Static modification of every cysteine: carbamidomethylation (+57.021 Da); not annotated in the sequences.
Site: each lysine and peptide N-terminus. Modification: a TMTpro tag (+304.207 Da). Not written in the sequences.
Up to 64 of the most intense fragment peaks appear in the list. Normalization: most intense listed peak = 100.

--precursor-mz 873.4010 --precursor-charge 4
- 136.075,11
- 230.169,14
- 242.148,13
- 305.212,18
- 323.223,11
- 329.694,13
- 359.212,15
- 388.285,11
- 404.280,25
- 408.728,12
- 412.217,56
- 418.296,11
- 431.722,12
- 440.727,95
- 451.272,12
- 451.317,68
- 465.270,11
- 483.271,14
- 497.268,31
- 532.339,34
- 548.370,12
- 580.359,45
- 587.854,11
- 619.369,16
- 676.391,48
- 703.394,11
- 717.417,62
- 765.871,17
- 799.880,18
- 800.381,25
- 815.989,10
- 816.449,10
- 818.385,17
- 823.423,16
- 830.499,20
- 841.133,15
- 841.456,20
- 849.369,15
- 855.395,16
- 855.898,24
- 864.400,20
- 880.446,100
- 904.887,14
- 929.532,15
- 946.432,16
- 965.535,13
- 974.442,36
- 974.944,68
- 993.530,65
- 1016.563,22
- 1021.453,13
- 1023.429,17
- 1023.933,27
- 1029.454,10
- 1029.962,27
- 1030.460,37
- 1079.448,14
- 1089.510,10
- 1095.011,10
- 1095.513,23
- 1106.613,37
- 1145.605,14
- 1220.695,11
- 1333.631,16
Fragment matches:
- 136.075: imm. Y
- 305.212: tag ion
- 359.212: y3++
- 404.280: b1
- 451.317: y1
- 532.339: b2
- 580.359: y2
- 619.369: b3
- 676.391: b4
- 717.417: y3
- 816.449: b6-CH4SO
- 823.423: b5
- 830.499: y4
- 880.446: b6
- 929.532: b7-CH4SO
- 965.535: a7
- 993.530: b7
- 1016.563: y6
- 1023.429: y15-H3PO4++
- 1023.933: y15-H3PO4++ M+1
- 1106.613: b8
- 1145.605: y7
Likeliest peptide: VQSGM(+15.99)GLILQGYES(+79.97)GS(+79.97)EEEGEIHEK
Match confidence: possible, 55%
Not ruled out: VQSGM(+15.99)GLILQGY(+79.97)ES(+79.97)GSEEEGEIHEK (unlikely, 25%); VQSGM(+15.99)GLILQGY(+79.97)ESGS(+79.97)EEEGEIHEK (unlikely, 15%)
Precursor neutral mass: 3489.575 Da

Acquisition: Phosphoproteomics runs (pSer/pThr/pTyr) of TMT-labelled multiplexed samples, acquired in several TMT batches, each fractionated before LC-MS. Recorded for this sample: fraction: 6. Cleavage enzyme: trypsin. Fragmentation mode: HCD.